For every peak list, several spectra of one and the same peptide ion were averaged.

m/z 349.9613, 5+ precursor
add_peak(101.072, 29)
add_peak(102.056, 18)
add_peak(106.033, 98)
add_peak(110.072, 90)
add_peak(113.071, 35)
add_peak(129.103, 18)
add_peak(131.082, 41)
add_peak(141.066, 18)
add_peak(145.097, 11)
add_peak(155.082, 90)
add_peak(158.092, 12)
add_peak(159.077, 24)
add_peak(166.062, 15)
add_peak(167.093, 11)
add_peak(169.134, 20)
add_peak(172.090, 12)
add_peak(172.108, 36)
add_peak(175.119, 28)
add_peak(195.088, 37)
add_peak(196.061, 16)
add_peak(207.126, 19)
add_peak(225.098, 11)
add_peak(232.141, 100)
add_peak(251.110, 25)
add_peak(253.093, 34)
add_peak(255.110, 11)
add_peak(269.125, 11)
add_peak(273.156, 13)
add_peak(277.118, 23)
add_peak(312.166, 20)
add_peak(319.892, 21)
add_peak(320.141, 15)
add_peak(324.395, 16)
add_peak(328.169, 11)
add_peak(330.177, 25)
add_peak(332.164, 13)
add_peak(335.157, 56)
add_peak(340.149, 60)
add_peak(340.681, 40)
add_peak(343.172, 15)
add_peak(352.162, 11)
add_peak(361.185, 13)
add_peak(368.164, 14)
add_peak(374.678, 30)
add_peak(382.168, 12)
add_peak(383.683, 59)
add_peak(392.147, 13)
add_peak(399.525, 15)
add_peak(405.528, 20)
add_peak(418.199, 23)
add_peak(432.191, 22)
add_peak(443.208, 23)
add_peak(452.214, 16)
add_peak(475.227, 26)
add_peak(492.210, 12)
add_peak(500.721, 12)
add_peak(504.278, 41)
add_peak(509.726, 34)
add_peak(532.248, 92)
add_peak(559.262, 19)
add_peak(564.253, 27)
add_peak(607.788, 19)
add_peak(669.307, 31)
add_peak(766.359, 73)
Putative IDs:
* (cam)-GTAMNPVDHPHGGGEGR | 0.65
* GTAM(cam)NPVDHPHGGGEGR | 0.35
Organism: Escherichia coli
Peak identities, taking the likeliest candidate: E immonium 102.056, H immonium 110.072, y1-NH3 158.092, internal HG-CO 167.093, y3-H2O 2+ 172.090, y1 175.119, internal HG 195.088, internal DH-CO 225.098, y2 232.141, internal DH 253.093, b3-H2O 269.125, y7 2+ 335.157, y10 3+ 340.149, y3-H2O 343.172, internal VDH 352.162, y3 361.185, y8-H2O 2+ 374.678, y8 2+ 383.683, y9-H2O 2+ 443.208, y9 2+ 452.214, y5 475.227, y10-H2O 2+ 500.721, y10 2+ 509.726, y6 532.248, y11 2+ 559.262, y7 669.307, y8 766.359

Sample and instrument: Material from Escherichia coli was analysed. Fragmentation was carried out by HCD.